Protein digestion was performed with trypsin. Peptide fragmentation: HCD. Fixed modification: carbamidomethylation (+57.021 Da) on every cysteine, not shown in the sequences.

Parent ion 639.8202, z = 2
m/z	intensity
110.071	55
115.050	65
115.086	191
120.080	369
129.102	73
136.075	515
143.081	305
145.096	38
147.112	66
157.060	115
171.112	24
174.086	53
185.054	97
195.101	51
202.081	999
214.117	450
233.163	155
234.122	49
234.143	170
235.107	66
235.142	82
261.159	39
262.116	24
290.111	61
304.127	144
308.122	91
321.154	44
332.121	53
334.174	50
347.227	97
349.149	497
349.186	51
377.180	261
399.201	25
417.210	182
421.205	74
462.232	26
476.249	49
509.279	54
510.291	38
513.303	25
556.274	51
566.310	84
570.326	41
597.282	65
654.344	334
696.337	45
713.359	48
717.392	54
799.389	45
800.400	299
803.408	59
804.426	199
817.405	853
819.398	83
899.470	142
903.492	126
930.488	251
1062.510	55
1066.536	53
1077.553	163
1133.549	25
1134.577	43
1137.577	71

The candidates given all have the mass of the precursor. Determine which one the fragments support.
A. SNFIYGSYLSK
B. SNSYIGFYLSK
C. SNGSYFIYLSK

Candidate A: SNFIYGSYLSK. Match counts for b and y ions: 11 for A, 6 for B and 6 for C.

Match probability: 99%
Peak identities:
147.11	y1
234.14	y2
347.23	y3
510.29	y4
654.34	y6
817.41	y7
930.49	y8
1077.55	y9
202.08	b2
349.15	b3
462.23	b4
129.10	y1-H2O
799.39	y7-H2O
185.05	b2-NH3
332.12	b3-NH3
174.09	a2
321.15	a3
233.16	FI-CO internal
234.12	NF-CO internal
261.16	FI internal
262.12	NF internal
290.11	YGS-H2O internal
308.12	YGS internal
334.17	IYG internal
421.21	IYGS internal
120.08	imm F
136.08	imm Y